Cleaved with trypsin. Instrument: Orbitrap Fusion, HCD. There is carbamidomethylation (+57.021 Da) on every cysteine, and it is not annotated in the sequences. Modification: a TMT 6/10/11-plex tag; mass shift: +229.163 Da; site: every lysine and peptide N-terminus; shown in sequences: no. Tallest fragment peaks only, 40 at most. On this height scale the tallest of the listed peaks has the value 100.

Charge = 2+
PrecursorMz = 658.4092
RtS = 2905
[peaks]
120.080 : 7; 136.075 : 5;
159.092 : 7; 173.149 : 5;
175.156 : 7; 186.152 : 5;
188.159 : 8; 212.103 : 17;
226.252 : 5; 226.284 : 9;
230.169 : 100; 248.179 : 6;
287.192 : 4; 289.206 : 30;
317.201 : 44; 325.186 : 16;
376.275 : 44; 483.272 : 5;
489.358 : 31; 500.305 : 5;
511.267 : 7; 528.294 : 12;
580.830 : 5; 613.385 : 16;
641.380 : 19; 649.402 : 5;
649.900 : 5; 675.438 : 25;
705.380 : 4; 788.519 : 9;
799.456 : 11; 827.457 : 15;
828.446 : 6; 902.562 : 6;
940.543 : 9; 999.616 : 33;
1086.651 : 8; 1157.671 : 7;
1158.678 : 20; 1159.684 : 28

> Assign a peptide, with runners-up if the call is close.
SPNLWLK
Estimated probability: 99%

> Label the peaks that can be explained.
159.092	imm W
212.103	int. PN
230.169	intact tag
289.206	a1
317.201	b1
325.186	int. PNL
376.275	y1
489.358	y2
511.267	b3-17
528.294	b3
613.385	a4
641.380	b4
649.402	parent-18^2
649.900	parent-17^2
675.438	y3
788.519	y4
827.457	b5
902.562	y5
940.543	b6
999.616	y6

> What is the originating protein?
DNA-dependent protein kinase catalytic subunit (PRKDC, P78527), residues 1203 to 1209.

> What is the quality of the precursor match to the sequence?
Calculation gives m/z 658.4106, hence an error of -2.1 ppm.

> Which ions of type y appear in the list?
y1, y2, y3, y4, y5 and y6.